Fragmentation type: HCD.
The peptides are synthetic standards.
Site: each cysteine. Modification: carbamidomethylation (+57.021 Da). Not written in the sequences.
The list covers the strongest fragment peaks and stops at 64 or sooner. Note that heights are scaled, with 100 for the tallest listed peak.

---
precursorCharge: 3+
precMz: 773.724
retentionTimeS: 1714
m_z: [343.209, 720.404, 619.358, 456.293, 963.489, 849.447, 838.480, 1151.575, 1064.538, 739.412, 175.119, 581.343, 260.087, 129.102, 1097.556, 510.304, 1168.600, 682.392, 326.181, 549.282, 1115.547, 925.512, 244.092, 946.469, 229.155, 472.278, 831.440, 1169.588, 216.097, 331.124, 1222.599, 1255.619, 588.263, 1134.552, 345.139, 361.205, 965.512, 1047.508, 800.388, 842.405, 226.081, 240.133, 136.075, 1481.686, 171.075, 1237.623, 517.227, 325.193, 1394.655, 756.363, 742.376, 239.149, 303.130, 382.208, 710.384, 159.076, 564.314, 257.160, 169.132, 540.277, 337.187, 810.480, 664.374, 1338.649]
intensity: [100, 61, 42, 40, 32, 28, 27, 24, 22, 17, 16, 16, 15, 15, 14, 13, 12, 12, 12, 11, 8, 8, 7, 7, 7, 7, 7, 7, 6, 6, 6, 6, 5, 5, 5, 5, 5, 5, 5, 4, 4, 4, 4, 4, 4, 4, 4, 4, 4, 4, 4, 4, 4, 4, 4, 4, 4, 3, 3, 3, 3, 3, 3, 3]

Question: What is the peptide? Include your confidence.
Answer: KQGPVATGVSGDASTNETYLPAR - confident

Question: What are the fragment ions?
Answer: 136.075 is imm Y; 159.076 is int. TG; 175.119 is y1; 216.097 is int. TN; 226.081 is int. NE-H2O; 239.149 is b2-H2O; 240.133 is b2-NH3; 244.092 is int. NE; 257.160 is b2; 260.087 is int. SGD; 303.130 is int. STN; 326.181 is y3-NH3; 331.124 is int. SGDA; 343.209 is y3; 345.139 is int. TNE; 361.205 is b8-H2O++; 382.208 is int. QGPV; 456.293 is y4; 510.304 is b5; 540.277 is b12-H2O++; 549.282 is b12++; 564.314 is b6-NH3; 581.343 is b6; 619.358 is y5; 664.374 is b7-H2O; 682.392 is b7; 720.404 is y6; 739.412 is b8; 800.388 is b17++; 810.480 is a9; 831.440 is y7-H2O; 838.480 is b9; 849.447 is y7; 925.512 is b10; 946.469 is y8-NH3; 963.489 is y8; 965.512 is b11-NH3; 1047.508 is y9-NH3; 1064.538 is y9; 1097.556 is b12; 1134.552 is y10-NH3; 1151.575 is y10; 1168.600 is b13; 1222.599 is y11; 1237.623 is b14-H2O; 1255.619 is b14; 1394.655 is y13; 1481.686 is y14